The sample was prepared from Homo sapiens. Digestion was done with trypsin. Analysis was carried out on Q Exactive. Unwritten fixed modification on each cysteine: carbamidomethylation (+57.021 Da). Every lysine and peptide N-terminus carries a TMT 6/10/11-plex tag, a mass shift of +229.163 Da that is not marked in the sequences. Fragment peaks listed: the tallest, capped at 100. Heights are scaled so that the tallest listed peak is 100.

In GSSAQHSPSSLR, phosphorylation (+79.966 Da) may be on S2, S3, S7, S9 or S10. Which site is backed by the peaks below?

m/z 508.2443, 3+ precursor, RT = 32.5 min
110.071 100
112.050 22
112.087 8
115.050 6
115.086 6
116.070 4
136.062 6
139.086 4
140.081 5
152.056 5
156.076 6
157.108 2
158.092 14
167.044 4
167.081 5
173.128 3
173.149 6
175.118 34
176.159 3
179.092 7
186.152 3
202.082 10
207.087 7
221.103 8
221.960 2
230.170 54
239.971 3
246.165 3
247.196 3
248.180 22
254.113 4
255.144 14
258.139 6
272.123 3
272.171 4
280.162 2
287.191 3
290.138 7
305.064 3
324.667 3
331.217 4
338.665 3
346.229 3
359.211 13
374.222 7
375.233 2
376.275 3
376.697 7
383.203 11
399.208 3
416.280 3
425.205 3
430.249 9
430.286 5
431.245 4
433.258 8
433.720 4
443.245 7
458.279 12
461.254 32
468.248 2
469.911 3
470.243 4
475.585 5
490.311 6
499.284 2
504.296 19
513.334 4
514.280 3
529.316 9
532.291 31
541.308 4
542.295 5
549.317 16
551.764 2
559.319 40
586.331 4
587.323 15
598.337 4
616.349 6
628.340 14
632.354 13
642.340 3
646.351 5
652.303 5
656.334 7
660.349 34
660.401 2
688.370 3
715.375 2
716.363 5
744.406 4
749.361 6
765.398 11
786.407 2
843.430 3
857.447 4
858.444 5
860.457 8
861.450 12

With the modification at S7, the peptide reads GSSAQHS(+79.97)PSSLR. y(5)²⁺ at 280.162 and y(5) at 559.319 can be matched with the modification on S7, but not with it on S9. The signal assigned to y(5)²⁺ at 280.162, y(3) at 375.233 and y(5) at 559.319 is compatible with S7 and not with S10. Compatible with b(3) at 461.254, b(4) at 532.291 and b(5) at 660.349: S7. Not compatible: S3.

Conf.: firm
What each peak is: immonium H (110.071), tag ion (230.170), y(5) (559.319), y(1) (175.118), b(5) (660.349), b(3) (461.254), b(4) (532.291), a(4) (504.296), y(1)-NH3 (158.092), y(6)-H3PO4 (628.340), a(5) (632.354), y(7)-H3PO4²⁺ (383.203), y(7)-H3PO4 (765.398), a(3) (433.258), immonium R-NH3 (112.087), b(3)-H2O (443.245), b(2) (374.222), p-H3PO4³⁺ (475.585), y(5)-NH3 (542.295), b(7)-H3PO4²⁺ (433.720), internal PSS-H2O (254.113), y(5)-H2O (541.308), internal PSS (272.123), b(4)-H2O (514.280), b(1) (287.191), internal HS(+79.97) (305.064), b(5)-H2O (642.340), a(2) (346.229), b(6)²⁺ (399.208), y(3) (375.233), y(5)²⁺ (280.162), y(1)-H2O (157.108)